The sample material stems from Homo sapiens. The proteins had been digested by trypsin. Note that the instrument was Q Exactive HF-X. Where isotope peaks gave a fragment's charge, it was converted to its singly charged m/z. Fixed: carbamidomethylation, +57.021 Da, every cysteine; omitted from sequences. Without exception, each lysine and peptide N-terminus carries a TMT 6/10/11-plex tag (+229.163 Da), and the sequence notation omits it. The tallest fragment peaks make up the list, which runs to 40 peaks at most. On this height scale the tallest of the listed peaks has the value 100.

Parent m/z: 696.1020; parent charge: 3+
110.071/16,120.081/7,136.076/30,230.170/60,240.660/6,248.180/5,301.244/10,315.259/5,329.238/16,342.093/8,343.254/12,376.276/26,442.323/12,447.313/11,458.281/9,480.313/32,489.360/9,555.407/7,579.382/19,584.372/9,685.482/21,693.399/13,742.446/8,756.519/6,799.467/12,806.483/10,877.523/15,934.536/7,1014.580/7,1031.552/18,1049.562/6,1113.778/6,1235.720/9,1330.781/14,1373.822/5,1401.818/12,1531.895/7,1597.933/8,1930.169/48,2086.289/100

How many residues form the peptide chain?
Its length is 12 residues.

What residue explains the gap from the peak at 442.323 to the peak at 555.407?
Gap: 113.084 | Match: leucine or isoleucine (L/I) | Residue mass: 113.084

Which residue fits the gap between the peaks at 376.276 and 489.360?
It works out to 113.084, which fits leucine or isoleucine (L/I) (residue mass 113.084).

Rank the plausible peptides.
VLICEEKAPVLK
Estimated confidence: 0.99

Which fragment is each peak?
cleaved tag at 230.170; a1 at 301.244; b1 at 329.238; y1 at 376.276; b2 at 442.323; y2 at 489.360; b3 at 555.407; y4 at 685.482; y5 at 756.519; b10++ at 799.467; y6 at 1113.778; b7 at 1330.781; a8 at 1373.822; b8 at 1401.818; y9 at 1531.895; b10 at 1597.933; parent at 2086.289

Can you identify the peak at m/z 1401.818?
The ion b8 gives the peak at m/z 1401.818; it corresponds to the first 8 residues (VLICEEKA), charge 1+.

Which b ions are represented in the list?
b1, b2, b3, b7, b8 and b10.